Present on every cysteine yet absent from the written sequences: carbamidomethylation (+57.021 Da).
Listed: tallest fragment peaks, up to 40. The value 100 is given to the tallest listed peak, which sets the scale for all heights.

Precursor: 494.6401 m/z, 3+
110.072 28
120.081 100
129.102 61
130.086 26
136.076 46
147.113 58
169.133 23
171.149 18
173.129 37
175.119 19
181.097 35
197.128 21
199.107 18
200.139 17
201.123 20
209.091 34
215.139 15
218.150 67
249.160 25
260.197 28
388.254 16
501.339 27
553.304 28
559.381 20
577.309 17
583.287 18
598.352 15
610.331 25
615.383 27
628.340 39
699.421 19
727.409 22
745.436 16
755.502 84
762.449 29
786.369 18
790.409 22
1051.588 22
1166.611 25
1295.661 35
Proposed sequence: SRLPSSVPVLVLSK
Estimated confidence: highly likely, 90%
Elemental formula: C67H120N18O19 | Error: +0.5 ppm | Share of listed intensity explained: 29% | Measured neutral mass: 1480.898 Da
Explained peaks: {"129.10": "y1-18", "130.09": "y1-17", "147.11": "y1", "215.14": "y4-17^2+", "559.38": "y5", "610.33": "b6-18", "628.34": "b6", "727.41": "b7", "755.50": "y7"}

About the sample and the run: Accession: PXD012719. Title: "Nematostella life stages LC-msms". The origin of the sample is Nematostella vectensis. Protease: trypsin. The measurements were made on Q Exactive. The peak lists were processed by MaxQuant, which moves fragments of known charge to their 1+ m/z.